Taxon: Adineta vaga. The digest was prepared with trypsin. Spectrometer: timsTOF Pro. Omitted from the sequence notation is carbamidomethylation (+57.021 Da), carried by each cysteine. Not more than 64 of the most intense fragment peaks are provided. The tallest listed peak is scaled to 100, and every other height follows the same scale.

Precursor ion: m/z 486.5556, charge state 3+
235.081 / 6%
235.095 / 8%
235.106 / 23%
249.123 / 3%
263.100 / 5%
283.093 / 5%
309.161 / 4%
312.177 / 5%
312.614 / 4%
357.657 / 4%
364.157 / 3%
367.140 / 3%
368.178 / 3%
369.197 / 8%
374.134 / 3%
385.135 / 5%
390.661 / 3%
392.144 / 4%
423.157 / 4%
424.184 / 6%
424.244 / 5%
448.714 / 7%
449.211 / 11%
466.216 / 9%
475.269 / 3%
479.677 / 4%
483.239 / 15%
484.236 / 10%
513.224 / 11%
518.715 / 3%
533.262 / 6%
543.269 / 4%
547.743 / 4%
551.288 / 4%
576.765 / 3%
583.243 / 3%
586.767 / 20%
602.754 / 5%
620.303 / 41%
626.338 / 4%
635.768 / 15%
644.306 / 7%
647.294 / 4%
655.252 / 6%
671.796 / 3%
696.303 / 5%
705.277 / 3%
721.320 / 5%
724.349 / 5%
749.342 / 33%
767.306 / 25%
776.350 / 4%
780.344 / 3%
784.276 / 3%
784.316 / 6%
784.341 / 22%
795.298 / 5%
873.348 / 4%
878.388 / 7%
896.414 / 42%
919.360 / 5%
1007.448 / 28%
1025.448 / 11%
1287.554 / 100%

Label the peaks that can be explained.
y2 +HR 312.177 | y3 +G 369.197 | y4 +N 483.239 | y5 +H 620.303 | y6 +E 749.342 | y7 +F 896.414 | y7^2 448.714 | y8 +E 1025.448 | y8^2 513.224 | y9^2 +F 586.767 | y10 +D 1287.554 | y4-NH3 466.216 | y7-H2O 878.388 | y8-H2O 1007.448 | y10-NH3^2 635.768 | int DF-CO 235.106 | int DF 263.100 | int DFE-H2O 374.134 | int DFE 392.144 | int FEF 424.184

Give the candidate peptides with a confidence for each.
{"GIDFEFEHNGHR": 0.99}

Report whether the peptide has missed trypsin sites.
The peptide contains none.